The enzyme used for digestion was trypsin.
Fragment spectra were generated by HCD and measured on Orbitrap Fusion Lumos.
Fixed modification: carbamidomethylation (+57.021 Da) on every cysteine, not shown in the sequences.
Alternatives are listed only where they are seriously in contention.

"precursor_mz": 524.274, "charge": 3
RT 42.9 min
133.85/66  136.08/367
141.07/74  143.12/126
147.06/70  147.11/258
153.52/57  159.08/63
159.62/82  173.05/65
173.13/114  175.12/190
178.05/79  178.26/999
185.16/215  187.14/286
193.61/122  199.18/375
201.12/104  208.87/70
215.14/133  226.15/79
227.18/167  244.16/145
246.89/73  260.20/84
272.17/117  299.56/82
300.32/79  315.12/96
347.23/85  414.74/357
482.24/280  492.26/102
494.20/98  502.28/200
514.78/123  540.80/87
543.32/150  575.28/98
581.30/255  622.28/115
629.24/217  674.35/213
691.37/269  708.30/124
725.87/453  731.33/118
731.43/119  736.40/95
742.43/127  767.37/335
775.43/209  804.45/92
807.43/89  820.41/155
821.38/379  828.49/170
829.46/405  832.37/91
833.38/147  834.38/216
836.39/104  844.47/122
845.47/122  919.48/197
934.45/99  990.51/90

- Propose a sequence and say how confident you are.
  - HSSGIVADLSEQSLK, 0.99

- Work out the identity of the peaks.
  147.11 is y1 | 260.20 is y2 | 347.23 is y3 | 482.24 is b5 | 581.30 is b6 | 691.37 is y6 | 767.37 is b8 | 804.45 is y7 | 919.48 is y8 | 990.51 is y9

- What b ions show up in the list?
  b5, b6 and b8.

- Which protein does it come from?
  Protein phosphatase 1 regulatory subunit 7 (A0A096ND99, Papio anubis), residues 50 to 64; number of other genes with the same peptide: 3.

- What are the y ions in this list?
  y1, y2, y3, y6, y7, y8 and y9.